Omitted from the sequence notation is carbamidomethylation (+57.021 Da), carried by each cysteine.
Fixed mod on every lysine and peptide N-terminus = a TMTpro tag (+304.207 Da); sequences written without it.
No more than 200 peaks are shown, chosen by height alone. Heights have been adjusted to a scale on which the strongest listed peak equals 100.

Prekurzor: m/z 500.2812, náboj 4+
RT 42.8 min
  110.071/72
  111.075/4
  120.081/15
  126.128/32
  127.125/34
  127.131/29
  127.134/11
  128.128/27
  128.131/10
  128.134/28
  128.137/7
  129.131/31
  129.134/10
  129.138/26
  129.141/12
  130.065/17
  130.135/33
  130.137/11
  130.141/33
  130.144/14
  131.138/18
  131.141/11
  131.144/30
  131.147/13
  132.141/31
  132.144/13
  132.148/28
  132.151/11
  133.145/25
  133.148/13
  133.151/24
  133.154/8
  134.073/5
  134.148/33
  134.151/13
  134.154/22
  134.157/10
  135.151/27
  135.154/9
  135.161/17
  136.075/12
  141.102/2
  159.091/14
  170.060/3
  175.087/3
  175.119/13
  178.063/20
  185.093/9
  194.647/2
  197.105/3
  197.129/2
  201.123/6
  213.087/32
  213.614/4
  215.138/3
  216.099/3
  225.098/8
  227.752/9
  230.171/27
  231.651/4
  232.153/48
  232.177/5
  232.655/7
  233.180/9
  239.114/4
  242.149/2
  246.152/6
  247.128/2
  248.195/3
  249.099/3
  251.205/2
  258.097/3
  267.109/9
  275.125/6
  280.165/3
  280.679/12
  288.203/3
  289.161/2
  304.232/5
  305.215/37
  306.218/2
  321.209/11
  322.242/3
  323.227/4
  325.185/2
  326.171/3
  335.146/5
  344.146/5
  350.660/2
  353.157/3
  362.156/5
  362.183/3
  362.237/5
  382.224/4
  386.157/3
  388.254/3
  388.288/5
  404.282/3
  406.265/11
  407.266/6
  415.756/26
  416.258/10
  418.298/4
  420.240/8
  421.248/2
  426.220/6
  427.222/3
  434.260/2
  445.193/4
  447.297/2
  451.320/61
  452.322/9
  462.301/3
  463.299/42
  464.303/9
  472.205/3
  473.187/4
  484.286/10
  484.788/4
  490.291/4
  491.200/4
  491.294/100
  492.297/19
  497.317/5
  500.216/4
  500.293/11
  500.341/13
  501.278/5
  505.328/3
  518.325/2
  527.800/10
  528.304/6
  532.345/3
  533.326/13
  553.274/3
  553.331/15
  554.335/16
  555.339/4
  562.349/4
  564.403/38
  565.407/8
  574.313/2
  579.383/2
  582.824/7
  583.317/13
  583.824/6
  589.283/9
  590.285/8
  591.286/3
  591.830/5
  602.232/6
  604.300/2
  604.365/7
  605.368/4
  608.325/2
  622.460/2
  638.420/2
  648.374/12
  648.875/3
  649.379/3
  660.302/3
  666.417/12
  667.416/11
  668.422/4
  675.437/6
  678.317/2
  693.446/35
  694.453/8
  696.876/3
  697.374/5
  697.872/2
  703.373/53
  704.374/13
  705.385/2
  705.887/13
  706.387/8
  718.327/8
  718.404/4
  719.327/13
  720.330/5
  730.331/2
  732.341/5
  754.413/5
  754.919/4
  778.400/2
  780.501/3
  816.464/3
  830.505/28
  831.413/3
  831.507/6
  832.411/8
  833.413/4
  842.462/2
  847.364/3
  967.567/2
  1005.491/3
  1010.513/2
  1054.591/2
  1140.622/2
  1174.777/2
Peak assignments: 451.320 -> y1, 564.403 -> y2, 693.446 -> y3, 830.505 -> y4, 415.756 -> y4++, 967.567 -> y5, 484.286 -> y5++, 1054.591 -> y6, 527.800 -> y6++, 591.830 -> y7++, 648.374 -> y8++, 705.887 -> y9++, 754.413 -> y10++, 491.294 -> b1, 703.373 -> b3, 816.464 -> b4, 675.437 -> y3-H2O, 582.824 -> y7-H2O++, 583.317 -> y7-NH3++, 696.876 -> y9-H2O++, 697.374 -> y9-NH3++, 463.299 -> a1, 185.093 -> internal PD-CO, 197.105 -> internal SH-CO, 213.087 -> internal PD, 216.099 -> internal QS, 225.098 -> internal SH, 239.114 -> internal HE-CO, 242.149 -> internal LQ, 247.128 -> internal HH-CO, 249.099 -> internal HE-H2O, 267.109 -> internal HE, 275.125 -> internal HH, 326.171 -> internal PDL, 335.146 -> internal QSH-H2O, 344.146 -> internal SHH-H2O, 353.157 -> internal QSH, 362.156 -> internal SHH, 491.200 -> internal SHHE, 678.317 -> internal PDLQSH, 110.071 -> imm(H), 159.091 -> imm(W), 305.215 -> intact tag, 126.128 -> reporter ion, 127.125 -> reporter ion, 127.131 -> reporter ion, 127.134 -> reporter ion, 128.128 -> reporter ion, 128.131 -> reporter ion, 128.134 -> reporter ion, 128.137 -> reporter ion, 129.131 -> reporter ion, 129.134 -> reporter ion, 129.138 -> reporter ion, 129.141 -> reporter ion, 130.135 -> reporter ion, 130.137 -> reporter ion, 130.141 -> reporter ion, 130.144 -> reporter ion, 131.138 -> reporter ion, 131.141 -> reporter ion, 131.144 -> reporter ion, 131.147 -> reporter ion, 132.141 -> reporter ion, 132.144 -> reporter ion, 132.148 -> reporter ion, 132.151 -> reporter ion, 133.145 -> reporter ion, 133.148 -> reporter ion, 133.151 -> reporter ion, 133.154 -> reporter ion, 134.148 -> reporter ion, 134.151 -> reporter ion, 134.154 -> reporter ion, 134.157 -> reporter ion, 135.151 -> reporter ion, 135.154 -> reporter ion, 135.161 -> reporter ion, 111.075 -> imm(H) M+1, 306.218 -> intact tag M+1, 416.258 -> y4++ M+1, 452.322 -> y1 M+1, 464.303 -> a1 M+1, 484.788 -> y5++ M+1, 492.297 -> b1 M+1, 528.304 -> y6++ M+1, 565.407 -> y2 M+1, 583.824 -> y7-NH3++ M+1, 648.875 -> y8++ M+1, 649.379 -> y8++ M+2, 694.453 -> y3 M+1, 697.872 -> y9-NH3++ M+1, 704.374 -> b3 M+1, 706.387 -> y9++ M+1, 754.919 -> y10++ M+1, 831.507 -> y4 M+1
Potential peptides:
#1 WPDLQSHHELK: 0.99
Modifications: only the fixed ones
Precursor error: -1.1 ppm

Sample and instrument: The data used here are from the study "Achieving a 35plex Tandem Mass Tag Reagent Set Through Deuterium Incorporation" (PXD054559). The sample is from Homo sapiens. Experimental condition: material: cells. Cleavage enzyme: trypsin. Frag. method: HCD.